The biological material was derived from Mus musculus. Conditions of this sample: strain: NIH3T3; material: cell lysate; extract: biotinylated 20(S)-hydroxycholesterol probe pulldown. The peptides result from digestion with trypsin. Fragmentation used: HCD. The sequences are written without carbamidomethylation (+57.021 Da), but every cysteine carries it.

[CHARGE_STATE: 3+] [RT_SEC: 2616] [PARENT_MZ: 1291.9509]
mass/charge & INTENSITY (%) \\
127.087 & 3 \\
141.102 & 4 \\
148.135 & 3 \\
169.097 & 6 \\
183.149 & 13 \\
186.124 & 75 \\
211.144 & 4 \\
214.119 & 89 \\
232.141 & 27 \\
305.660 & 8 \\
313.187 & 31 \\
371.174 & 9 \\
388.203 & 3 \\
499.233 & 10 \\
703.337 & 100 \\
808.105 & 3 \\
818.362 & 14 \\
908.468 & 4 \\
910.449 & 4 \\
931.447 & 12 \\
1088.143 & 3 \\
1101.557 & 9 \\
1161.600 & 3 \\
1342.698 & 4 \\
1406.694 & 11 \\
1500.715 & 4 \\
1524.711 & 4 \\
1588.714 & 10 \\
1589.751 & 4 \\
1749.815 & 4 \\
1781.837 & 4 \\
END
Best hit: NVVPICQPSAGVHIVM[Oxidation]PGYYSPENM[Oxidation]GLLDPATSDGR
ID confidence: high
Molecular formula: C167H261N45O55S3; Calculated monoisotopic mass: 3872.8172 Da; Explained intensity: 86%; Backbone bonds with an ion: 9 of 35; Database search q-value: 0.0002; Protein match: Glycerol-3-phosphate dehydrogenase, mitochondrial (Gpd2, Q64521); Location: 304-339; Taxon: Mus musculus; Measured neutral mass: 3872.831 Da
Explained peaks: y2 at 232.141, y7 at 703.337, y8 at 818.362, y9 at 931.447, y11 at 1101.557, y15 at 1588.714, b2 at 214.119, b3 at 313.187, b8 at 908.468, a2 at 186.124, int PA-CO at 141.102, int PA at 169.097, int PI-CO at 183.149, int PI at 211.144, int PIC at 371.174, int PICQ at 499.233